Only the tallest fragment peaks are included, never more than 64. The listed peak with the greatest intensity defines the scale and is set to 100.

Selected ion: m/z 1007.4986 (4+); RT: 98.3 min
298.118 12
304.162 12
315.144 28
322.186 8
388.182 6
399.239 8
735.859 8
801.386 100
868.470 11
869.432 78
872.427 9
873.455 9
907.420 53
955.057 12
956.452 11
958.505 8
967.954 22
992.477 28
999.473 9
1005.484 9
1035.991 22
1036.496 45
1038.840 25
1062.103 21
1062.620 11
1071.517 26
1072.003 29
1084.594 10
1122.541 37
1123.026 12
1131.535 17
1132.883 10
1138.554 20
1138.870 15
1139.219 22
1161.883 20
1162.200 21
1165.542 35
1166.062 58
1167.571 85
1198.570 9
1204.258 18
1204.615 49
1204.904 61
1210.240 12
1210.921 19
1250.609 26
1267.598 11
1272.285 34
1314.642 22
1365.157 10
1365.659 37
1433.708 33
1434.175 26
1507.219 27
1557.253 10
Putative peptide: LVWQS(+27.99)SSVVFHTGAGISTASGIPDFRGPHGVWTMEER (outside chance); LVWQSS(+27.99)SVVFHTGAGISTASGIPDFRGPHGVWTMEER (outside chance); LVWQSSS(+27.99)VVFHTGAGISTASGIPDFRGPHGVWTMEER (outside chance)
These differ only in where the modification sits.
Measured neutral mass: 4025.965 Da
Ion assignments for the first candidate: 304.16: y2 | 315.14: int WQ | 399.24: b3 | 801.39: y13²⁺ | 907.42: y15²⁺ | 992.48: y17²⁺ | 1035.99: y18²⁺ | 1036.50: y18²⁺ 13C | 1071.52: y19²⁺ | 1165.54: y21²⁺ | 1167.57: y33³⁺ | 1204.62: b24-H2O²⁺ | 1210.24: y34³⁺ | 1250.61: y23²⁺ | 1272.29: y35³⁺ | 1314.64: y25²⁺ | 1365.16: y26²⁺ | 1433.71: y27²⁺ | 1507.22: y28²⁺

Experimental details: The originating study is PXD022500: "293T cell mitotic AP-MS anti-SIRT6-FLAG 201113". The sample is from Homo sapiens. Sample details: strain: HEK293T; material: cells; treatment: paclitaxel (mitotic arrest); time: mitosis; medium: DMEM with 10% fetal bovine serum; extract: anti-FLAG immunoprecipitation, in-gel digest. Digestion protease: trypsin. Instrument: Q Exactive HF, HCD.